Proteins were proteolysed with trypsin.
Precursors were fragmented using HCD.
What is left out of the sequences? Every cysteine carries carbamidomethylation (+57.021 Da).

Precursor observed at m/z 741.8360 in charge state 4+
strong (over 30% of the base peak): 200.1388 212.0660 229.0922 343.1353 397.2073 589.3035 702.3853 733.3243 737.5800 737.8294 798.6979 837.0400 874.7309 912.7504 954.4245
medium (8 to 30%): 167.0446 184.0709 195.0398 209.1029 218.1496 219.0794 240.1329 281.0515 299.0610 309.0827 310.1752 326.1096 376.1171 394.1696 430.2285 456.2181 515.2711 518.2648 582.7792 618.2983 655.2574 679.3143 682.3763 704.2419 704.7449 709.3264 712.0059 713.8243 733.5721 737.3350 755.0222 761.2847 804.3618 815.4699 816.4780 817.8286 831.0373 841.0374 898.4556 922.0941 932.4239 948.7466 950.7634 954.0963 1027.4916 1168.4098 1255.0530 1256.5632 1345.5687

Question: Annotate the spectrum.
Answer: int AH 209.1029, b2-NH3+ 212.0660, b2+ 229.0922, y2+ 310.1752, b3-NH3+ 326.1096, b3+ 343.1353, int DME 376.1171, y3+ 397.2073, b4+ 456.2181, y10++ 582.7792, y11++ 618.2983, y6+ 682.3763, y19+++ 712.0059, p-H2O++++ 737.3350, p-NH3++++ 737.5800, p-NH3++++ 13C 737.8294, y20+++ 755.0222, y21+++ 798.6979, y22+++ 837.0400, y23+++ 874.7309, y8+ 898.4556, y24+++ 912.7504, y25+++ 950.7634, y9+ 1027.4916, y22++ 1255.0530

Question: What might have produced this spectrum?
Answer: NNNIDMEVERPSNSEAHETDTAISYK
Assignment confidence: firm, 99%
Also possible: none found

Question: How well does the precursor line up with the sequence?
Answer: m/z calculated: 741.8374. Resulting error: -1.8 ppm.